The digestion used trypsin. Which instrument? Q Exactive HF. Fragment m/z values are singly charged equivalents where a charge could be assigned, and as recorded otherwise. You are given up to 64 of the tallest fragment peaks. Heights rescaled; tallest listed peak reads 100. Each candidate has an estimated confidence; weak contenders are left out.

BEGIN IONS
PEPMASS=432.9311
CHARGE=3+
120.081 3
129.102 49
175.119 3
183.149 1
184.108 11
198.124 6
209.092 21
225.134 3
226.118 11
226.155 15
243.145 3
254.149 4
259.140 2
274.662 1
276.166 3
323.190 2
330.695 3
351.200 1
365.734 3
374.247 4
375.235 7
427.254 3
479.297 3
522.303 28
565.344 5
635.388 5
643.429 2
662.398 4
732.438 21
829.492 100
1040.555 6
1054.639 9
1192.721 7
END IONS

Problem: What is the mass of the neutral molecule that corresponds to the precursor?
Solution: Multiplying (m/z − 1.00728) by 3 gives a neutral mass of 1295.771 Da.

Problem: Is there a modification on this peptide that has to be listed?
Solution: Modifications to report: none.

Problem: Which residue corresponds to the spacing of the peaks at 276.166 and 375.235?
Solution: The spacing of 99.069 matches valine (V), whose residue mass is 99.068.

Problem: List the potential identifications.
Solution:
- NKPKPPIFVTR | firm

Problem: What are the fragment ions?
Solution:
| m/z | ion |
|---|---|
| 829.492 | y7 |
| 522.303 | y4 |
| 732.438 | y6 |
| 226.155 | internal KP |
| 226.118 | b2-17 |
| 1054.639 | y9 |
| 375.235 | y3 |
| 635.388 | y5 |
| 565.344 | b5 |
| 662.398 | b6 |
| 120.081 | immonium F |
| 243.145 | b2 |
| 276.166 | y2 |
| 427.254 | prec-17^3 |
| 225.134 | b2-18 |
| 175.119 | y1 |
| 479.297 | y8^2 |
| 323.190 | b6-17^2 |
| 259.140 | y2-17 |
| 274.662 | b5-17^2 |

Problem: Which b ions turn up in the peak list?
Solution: b2, b5 and b6.